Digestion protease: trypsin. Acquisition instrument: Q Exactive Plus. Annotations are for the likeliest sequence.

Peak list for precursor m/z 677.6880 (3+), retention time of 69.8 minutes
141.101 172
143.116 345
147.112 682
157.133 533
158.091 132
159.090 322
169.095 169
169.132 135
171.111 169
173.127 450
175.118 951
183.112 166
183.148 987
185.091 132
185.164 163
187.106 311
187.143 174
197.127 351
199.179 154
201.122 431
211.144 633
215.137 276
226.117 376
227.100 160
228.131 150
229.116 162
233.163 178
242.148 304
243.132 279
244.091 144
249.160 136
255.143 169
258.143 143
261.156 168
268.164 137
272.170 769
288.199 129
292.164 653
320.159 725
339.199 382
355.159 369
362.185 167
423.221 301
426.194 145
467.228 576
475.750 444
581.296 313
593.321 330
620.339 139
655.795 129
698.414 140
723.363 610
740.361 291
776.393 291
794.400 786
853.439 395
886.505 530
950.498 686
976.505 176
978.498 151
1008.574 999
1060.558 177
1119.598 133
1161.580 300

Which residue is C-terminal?
Lysine, i.e. K.

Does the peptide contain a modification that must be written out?
Yes. Present: oxidation on M14.

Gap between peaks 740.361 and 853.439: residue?
Between the peaks lies a gap of 113.078, matching leucine or isoleucine (L/I), for which the residue mass is 113.084.

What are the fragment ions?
{"y1+": 147.11, "a2+": 169.13, "b2+": 197.13, "y2-H2O+": 258.14, "b3+": 268.16, "int. PQE": 355.16, "y3+": 423.22, "int. PQEA": 426.19, "y8++": 475.75, "y5+": 593.32, "b7+": 723.36, "y6+": 740.36, "b8-H2O+": 776.39, "b8+": 794.40, "y7+": 853.44, "y8+": 950.50, "b10-H2O+": 976.51, "y10-CH4SO+": 1060.56, "b12-NH3+": 1161.58}

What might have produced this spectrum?
- VPATPQEALSSPLM[+15.9949]GLFEK: very strong

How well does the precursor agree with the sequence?
Using the theoretical m/z of 677.6871, one obtains an error of +1.3 ppm.

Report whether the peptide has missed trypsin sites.
Count: 0.